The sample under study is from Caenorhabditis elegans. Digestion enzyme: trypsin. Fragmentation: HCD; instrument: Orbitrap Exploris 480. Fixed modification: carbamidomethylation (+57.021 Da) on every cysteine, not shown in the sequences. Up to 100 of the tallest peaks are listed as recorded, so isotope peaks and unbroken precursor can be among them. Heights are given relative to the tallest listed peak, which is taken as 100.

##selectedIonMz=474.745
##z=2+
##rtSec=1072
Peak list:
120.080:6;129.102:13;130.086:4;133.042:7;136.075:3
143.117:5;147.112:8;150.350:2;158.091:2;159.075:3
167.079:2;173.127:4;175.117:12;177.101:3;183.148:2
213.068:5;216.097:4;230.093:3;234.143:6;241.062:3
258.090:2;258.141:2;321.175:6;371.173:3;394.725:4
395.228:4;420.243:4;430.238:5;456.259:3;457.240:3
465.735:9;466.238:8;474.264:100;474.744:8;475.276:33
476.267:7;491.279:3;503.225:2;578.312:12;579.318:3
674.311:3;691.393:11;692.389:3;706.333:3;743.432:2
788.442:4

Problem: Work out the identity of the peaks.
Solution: y1 +K at 147.112; y2 +S at 234.143; y3 +S at 321.175; y4 +V at 420.243; y5 +A at 491.279; y6 +S at 578.312; y7 +L at 691.393; y8 +P at 788.442; y8++ at 394.725; b2 +CP at 258.090; b3 +L at 371.173; y1-H2O at 129.102; y1-NH3 at 130.086; a1 at 133.042; a2 at 230.093; precursor-H2O++ at 465.735; precursor++ at 474.744; internal SA at 159.075; internal SAV at 258.141; y8++ M+1 at 395.228; precursor-H2O++ M+1 at 466.238; y6 M+1 at 579.318

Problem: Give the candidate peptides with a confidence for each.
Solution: CPLSAVSSK
Match probability: 0.99

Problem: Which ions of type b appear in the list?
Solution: b2 and b3.

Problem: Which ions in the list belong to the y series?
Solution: y1, y2, y3, y4, y5, y6, y7 and y8.

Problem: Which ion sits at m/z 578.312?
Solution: m/z 578.312 represents y6, namely the last 6 residues (SAVSSK), charge 1+.